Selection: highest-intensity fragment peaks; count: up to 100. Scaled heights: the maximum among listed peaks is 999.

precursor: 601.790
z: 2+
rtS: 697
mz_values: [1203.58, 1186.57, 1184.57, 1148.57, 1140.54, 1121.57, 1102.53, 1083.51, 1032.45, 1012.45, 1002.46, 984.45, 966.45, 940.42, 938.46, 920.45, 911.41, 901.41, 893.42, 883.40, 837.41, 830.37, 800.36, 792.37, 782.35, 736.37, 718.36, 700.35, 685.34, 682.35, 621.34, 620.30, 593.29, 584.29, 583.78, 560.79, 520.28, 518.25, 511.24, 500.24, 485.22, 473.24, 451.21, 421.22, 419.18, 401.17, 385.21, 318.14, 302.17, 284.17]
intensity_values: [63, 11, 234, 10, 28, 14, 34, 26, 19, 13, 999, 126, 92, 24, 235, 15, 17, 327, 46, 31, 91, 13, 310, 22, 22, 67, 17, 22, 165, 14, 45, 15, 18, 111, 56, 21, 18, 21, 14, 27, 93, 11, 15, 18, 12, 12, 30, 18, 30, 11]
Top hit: TVTTDTVYM[+15.9949]R
Match probability: 0.99
PTMs: oxidation on M9
Calculated monoisotopic mass: 1201.5649 Da
Bonds covered: 6 of 9
Explained peaks: b3-H2O = 284.17, b3 = 302.17, b4-H2O = 385.21, int TTDT = 419.18, y3-CH4SO = 421.22, y7 2+ = 451.21, y3 = 485.22, b5-H2O = 500.24, b5 = 518.25, y4 = 584.29, y5-CH4SO = 621.34, y5 = 685.34, b7-H2O = 700.35, b7 = 718.36, y6-CH4SO = 736.37, y6-H2O = 782.35, y6 = 800.36, y7-CH4SO = 837.41, y7-H2O = 883.40, y7 = 901.41, y8-CH4SO = 938.46, y8-H2O = 984.45, y8 = 1002.46, y9-H2O = 1083.51

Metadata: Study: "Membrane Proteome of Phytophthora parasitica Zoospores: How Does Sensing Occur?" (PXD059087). The sample derives from Phytophthora nicotianae. Recorded for this sample: material: zoospore flagella membrane fraction; time: zoospore stage; medium: V8 liquid medium, then 2% water agar for 7 days, zoospores released in water; extract: membrane-enriched (Mem-PER), SDS-PAGE gel band in-gel tryptic digest. Enzymatic digestion was performed using trypsin. Analysis was carried out on timsTOF Pro.